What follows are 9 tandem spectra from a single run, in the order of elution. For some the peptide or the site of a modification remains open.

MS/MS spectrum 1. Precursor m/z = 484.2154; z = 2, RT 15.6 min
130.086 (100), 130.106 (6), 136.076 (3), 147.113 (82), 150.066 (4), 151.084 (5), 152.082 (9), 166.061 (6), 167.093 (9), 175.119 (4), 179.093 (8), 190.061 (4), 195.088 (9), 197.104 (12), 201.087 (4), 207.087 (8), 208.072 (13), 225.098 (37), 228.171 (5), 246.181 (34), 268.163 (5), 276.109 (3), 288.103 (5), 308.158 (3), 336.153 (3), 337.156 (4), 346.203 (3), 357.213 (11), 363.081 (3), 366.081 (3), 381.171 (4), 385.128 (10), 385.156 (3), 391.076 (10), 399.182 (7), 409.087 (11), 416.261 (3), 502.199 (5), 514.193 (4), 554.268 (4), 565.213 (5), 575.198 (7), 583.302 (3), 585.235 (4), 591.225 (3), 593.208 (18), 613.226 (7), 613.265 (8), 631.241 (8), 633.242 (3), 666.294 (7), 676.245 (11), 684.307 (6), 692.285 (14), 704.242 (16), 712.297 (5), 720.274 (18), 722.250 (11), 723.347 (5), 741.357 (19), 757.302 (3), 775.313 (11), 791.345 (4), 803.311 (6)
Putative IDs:
1. SHC[Carbamidomethyl]IAEVK, carrying an aluminium ion in place of three protons (+23.958 Da) at an undetermined site | fairly confident, 90%
Annotated peaks: 130.09 y1-NH3 | 147.11 y1 | 225.10 b2 | 246.18 y2 | 704.24 b6-H2O | 197.10 a2 | 722.25 b6 | 385.13 b3 | 207.09 b2-H2O | 399.18 y3 | 803.31 b7-H2O | 228.17 y2-H2O | 381.17 y3-H2O | 583.30 y5

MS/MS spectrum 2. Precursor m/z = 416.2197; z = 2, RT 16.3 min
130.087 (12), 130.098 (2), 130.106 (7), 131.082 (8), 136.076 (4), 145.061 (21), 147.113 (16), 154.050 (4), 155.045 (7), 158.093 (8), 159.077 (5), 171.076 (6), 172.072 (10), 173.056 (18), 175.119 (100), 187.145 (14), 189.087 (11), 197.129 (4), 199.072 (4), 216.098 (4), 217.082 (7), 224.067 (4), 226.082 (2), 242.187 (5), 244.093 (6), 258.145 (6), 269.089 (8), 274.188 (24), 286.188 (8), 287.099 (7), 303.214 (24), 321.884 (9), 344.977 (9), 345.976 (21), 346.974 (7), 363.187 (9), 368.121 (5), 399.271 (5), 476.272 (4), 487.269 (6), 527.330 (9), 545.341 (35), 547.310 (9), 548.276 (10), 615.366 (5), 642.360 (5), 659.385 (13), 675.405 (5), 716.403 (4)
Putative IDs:
1. DGNEIKR | confident, 98%
Calculated mass: 830.4246 Da
Annotated peaks: 175.12 y1 | 545.34 y4 | 303.21 y2 | 145.06 a2 | 173.06 b2 | 659.39 y5 | 172.07 int. GN | 527.33 y4-H2O | 286.19 y2-NH3 | 158.09 y1-NH3 | 269.09 b3-H2O | 155.05 b2-H2O | 287.10 b3 | 244.09 int. NE | 399.27 y3-NH3 | 242.19 int. IK | 642.36 y5-NH3 | 716.40 y6 | 216.10 int. NE-CO | 226.08 int. NE-H2O

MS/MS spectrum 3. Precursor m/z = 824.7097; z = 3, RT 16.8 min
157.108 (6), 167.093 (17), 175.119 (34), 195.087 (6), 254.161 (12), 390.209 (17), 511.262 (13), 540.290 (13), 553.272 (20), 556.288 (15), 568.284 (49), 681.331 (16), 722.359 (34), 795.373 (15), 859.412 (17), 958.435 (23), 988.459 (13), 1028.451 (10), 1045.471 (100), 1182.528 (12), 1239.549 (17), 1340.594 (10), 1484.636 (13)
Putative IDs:
1. [Carbamidomethyl]-RPGAEPGHEGSTGHSYNQYSQR | leaning, 70%
2. anything else | doubtful, 30%
Annotated peaks: 1045.47 b10 | 568.28 b5 | 722.36 b7 | 175.12 y1 | 958.44 y7 | 553.27 y4 | 859.41 b8 | 1239.55 y10 | 390.21 y3 | 167.09 int. GH-CO | 681.33 y5 | 795.37 y6 | 540.29 a5 | 988.46 b9 | 1182.53 y9 | 1028.45 b10-NH3 | 1340.59 y11 | 195.09 int. GH | 157.11 y1-H2O

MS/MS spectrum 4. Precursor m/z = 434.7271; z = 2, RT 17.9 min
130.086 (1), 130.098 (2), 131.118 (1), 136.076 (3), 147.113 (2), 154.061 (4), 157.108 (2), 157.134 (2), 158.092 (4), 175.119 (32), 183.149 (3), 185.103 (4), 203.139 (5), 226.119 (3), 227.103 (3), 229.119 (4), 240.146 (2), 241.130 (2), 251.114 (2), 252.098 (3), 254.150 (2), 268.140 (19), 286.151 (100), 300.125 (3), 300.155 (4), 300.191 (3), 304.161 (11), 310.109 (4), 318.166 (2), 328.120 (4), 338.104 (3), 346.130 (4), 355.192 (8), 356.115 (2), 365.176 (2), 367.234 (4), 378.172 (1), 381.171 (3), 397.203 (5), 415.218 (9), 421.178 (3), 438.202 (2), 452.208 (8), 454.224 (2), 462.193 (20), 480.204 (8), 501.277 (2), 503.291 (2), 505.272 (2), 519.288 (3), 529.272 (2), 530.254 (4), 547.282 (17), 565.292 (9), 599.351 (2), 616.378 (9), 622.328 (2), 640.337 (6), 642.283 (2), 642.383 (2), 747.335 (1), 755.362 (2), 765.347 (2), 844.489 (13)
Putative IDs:
1. LDALKER with an aluminium ion in place of three protons (+23.958 Da); the site is not settled | fairly confident, 90%
Annotated peaks: 175.12 y1 | 640.34 y5 | 229.12 b2 | 300.16 b3 | 328.12 y2 | 158.09 y1-NH3 | 310.11 y2-H2O | 622.33 y5-H2O | 157.11 y1-H2O | 755.36 y6 | 438.20 y3-H2O

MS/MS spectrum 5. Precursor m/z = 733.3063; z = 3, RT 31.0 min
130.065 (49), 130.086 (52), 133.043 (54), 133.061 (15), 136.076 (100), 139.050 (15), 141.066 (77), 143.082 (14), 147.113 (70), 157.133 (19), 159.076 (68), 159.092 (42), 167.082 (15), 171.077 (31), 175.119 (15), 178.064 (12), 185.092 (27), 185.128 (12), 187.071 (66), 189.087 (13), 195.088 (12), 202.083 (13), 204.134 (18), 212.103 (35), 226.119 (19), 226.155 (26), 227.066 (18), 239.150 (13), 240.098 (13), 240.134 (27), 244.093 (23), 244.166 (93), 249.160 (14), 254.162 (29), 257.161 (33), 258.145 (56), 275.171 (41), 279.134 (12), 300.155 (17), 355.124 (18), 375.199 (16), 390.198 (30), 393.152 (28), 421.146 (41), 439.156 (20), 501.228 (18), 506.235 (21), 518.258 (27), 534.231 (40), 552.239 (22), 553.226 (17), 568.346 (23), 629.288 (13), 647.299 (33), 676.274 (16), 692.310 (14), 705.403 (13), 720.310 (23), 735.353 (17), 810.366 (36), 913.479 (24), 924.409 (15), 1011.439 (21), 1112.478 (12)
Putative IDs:
1. Q[Deamidated]DGHLWC[Carbamidomethyl]STTSNYEQDQK | fairly confident, 95%
Calculated mass: 2196.9018 Da
Annotated peaks: 136.08 imm Y | 147.11 y1 | 258.15 y2-NH3 | 133.04 imm C(cam) | 130.09 y1-NH3 | 159.09 imm W | 421.15 b4-H2O | 275.17 y2 | 534.23 b5-H2O | 810.37 y6 | 647.30 y5 | 257.16 y2-H2O | 390.20 y3 | 518.26 y4 | 720.31 b6-H2O | 552.24 b5 | 1011.44 y8 | 439.16 b4 | 501.23 y4-NH3 | 227.07 b2-H2O | 924.41 y7 | 629.29 y5-H2O | 1112.48 y9

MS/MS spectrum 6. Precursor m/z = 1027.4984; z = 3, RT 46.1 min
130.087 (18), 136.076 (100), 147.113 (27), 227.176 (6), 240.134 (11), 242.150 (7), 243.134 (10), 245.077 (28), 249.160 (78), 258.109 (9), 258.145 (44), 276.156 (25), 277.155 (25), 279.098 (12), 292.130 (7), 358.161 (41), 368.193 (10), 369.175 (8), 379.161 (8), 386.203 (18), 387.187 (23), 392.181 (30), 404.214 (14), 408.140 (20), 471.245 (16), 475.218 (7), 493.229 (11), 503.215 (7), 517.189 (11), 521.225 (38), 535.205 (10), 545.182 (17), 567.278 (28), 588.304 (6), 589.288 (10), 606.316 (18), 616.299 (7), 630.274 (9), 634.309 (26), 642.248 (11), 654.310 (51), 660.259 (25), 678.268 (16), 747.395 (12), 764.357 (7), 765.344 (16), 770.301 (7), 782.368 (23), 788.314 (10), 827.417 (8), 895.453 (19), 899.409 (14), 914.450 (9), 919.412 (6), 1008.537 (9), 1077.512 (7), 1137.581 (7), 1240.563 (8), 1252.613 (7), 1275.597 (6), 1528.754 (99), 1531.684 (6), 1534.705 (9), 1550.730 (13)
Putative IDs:
1. AAAC[Carbamidomethyl]FLLSAGDYAC[Carbamidomethyl]ADGSVRKGTTANYLR with an M+1 precursor | tentative, 60%
2. anything else | tentative, 40%
Annotated peaks: 136.08 imm Y | 521.23 b5 | 634.31 b6 | 606.32 a6 | 747.40 b7 | 493.23 a5 | 1240.56 b12 | 503.22 b5-H2O | 1077.51 b11 | 616.30 b6-H2O

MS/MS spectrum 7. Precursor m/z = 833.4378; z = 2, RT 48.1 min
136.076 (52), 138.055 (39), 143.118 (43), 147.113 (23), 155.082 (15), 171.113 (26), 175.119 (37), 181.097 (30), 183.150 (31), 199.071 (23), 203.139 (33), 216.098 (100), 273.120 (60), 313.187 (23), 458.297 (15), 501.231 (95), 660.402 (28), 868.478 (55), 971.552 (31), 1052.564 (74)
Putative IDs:
1. [Carbamidomethyl]-TGGLDLPSPPTDTPLK | doubtful, 35%
2. anything else | leaning, 65%
Annotated peaks: 216.10 b2 | 501.23 b5 | 1052.56 y10 | 273.12 b3 | 868.48 y8 | 143.12 int. GL-CO | 171.11 int. GL | 147.11 y1 | 458.30 y4

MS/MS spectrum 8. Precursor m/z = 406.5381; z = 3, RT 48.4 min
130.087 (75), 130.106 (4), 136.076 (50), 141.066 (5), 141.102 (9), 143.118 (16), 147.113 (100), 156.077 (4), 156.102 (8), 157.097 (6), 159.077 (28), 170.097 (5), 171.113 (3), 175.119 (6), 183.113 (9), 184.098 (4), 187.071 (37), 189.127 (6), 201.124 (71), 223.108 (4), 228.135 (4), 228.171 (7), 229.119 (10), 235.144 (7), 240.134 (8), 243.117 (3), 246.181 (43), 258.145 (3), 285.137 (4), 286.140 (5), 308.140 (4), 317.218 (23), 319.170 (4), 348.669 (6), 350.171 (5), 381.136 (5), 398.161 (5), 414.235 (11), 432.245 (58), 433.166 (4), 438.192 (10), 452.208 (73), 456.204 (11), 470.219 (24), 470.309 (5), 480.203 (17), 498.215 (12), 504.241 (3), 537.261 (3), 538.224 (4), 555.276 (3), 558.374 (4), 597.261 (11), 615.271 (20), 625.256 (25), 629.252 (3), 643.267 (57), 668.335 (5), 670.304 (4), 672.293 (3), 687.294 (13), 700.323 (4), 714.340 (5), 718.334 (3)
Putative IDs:
1. DLATVYVDAVK with an aluminium ion in place of three protons (+23.958 Da) (unlocalised) | fairly confident, 90%
Annotated peaks: 147.11 y1 | 130.09 y1-NH3 | 201.12 a2 | 136.08 imm Y | 246.18 y2 | 317.22 y3 | 143.12 int. AV-CO | 456.20 y4 | 229.12 b2 | 438.19 y4-H2O | 228.17 y2-H2O | 700.32 y6-H2O | 171.11 int. AV | 718.33 y6 | 555.28 y5 | 537.26 y5-H2O

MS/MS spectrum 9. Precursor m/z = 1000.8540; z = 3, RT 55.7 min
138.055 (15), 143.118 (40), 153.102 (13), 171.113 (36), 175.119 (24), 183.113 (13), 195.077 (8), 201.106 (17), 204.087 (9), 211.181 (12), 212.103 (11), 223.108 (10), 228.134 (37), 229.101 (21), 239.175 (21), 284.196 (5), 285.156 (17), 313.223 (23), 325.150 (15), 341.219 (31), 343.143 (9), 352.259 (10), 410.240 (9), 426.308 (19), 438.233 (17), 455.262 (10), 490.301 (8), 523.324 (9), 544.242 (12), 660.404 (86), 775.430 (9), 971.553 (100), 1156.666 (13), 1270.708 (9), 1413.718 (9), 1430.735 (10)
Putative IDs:
1. GLGLGALVSQHPSKAIC[Carbamidomethyl]M[Oxidation]NGTSVKIEC[Carbamidomethyl]R with an M+1 precursor | tentative, 40%
2. anything else | tentative, 60%
Annotated peaks: 143.12 a2 | 228.13 b3 | 171.11 b2 | 341.22 b4 | 175.12 y1 | 313.22 a4 | 153.10 b2-H2O | 284.20 int. LGL

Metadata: The sample material stems from Equus caballus. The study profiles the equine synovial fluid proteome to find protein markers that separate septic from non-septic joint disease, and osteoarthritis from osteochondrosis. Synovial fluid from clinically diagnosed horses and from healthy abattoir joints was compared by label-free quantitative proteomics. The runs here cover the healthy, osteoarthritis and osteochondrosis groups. Experimental condition: material: synovial fluid; health: osteochondrosis; extract: ProteoMiner low-abundance protein enrichment, on-bead tryptic digest. Proteolytic enzyme: trypsin. Acquisition was done on Q Exactive.